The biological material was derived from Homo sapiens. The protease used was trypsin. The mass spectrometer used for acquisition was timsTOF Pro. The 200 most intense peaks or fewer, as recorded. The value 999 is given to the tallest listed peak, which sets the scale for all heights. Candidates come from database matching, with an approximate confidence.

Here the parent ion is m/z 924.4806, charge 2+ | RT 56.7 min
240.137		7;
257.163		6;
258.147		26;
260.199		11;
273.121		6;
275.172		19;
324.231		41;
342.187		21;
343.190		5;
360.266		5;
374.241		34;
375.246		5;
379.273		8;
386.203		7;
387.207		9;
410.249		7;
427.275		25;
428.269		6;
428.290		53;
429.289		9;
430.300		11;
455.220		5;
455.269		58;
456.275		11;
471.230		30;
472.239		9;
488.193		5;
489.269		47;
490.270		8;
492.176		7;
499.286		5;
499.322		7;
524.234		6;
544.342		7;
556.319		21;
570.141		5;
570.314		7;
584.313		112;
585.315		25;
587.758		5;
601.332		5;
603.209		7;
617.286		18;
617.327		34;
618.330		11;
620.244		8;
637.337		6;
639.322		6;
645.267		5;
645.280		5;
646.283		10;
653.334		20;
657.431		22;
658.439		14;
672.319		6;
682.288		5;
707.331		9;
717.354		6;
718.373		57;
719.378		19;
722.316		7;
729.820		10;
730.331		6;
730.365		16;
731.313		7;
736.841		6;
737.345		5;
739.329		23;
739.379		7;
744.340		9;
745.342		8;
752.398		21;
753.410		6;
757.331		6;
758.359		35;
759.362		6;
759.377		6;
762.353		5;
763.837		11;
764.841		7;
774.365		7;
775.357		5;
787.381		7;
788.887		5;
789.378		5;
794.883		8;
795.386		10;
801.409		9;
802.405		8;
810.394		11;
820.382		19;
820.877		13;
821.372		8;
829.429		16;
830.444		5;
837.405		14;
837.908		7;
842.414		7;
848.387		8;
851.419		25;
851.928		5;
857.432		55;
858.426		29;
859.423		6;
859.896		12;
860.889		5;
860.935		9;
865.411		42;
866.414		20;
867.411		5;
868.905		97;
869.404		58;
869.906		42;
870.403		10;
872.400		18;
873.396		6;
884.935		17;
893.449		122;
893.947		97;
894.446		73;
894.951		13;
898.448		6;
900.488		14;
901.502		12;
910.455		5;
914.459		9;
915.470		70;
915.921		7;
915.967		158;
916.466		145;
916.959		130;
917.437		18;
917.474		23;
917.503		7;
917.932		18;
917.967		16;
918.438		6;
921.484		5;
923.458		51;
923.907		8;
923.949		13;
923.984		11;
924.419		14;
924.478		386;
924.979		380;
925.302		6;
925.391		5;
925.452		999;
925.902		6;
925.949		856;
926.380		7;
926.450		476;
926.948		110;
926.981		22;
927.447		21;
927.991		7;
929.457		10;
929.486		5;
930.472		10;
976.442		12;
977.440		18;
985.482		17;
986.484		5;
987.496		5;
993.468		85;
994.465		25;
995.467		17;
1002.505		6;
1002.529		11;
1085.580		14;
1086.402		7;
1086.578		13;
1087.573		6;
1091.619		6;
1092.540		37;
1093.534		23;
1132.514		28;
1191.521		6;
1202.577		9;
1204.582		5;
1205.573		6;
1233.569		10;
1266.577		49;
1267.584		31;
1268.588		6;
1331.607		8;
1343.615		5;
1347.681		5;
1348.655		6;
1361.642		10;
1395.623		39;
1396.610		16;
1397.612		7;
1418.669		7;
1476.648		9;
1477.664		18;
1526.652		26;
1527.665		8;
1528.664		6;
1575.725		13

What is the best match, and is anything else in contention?
LPLMEC[+71.0371]VQMTKEVQK
Assignment confidence: high
Lower-ranked matches: nothing close

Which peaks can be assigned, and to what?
[(924.478, "precursor^2+"), (924.979, "precursor^2+ 13C"), (915.967, "precursor-NH3^2+"), (916.466, "precursor-NH3^2+ 13C"), (916.959, "precursor-NH3^2+ 13C2"), (584.313, "b5"), (915.470, "precursor-H2O^2+"), (455.269, "b4"), (857.432, "b7"), (324.231, "b3"), (758.359, "b6"), (374.241, "y3"), (471.230, "PLME internal"), (258.147, "y2-NH3"), (851.419, "b14^2+"), (585.315, "b5 13C"), (427.275, "a4"), (342.187, "PLM internal"), (556.319, "a5"), (275.172, "y2"), (985.482, "b8"), (730.365, "a6"), (829.429, "a7"), (456.275, "b4 13C"), (810.394, "y13-H2O^2+"), (744.340, "PLMEC[+71.0371]V internal"), (745.342, "PLMEC[+71.0371]V internal 13C"), (787.381, "b13^2+"), (842.414, "b14-H2O^2+"), (759.362, "b6 13C"), (257.163, "y2-H2O"), (343.190, "PLM internal 13C"), (986.484, "b8 13C"), (375.246, "y3 13C"), (851.928, "b14^2+ 13C")]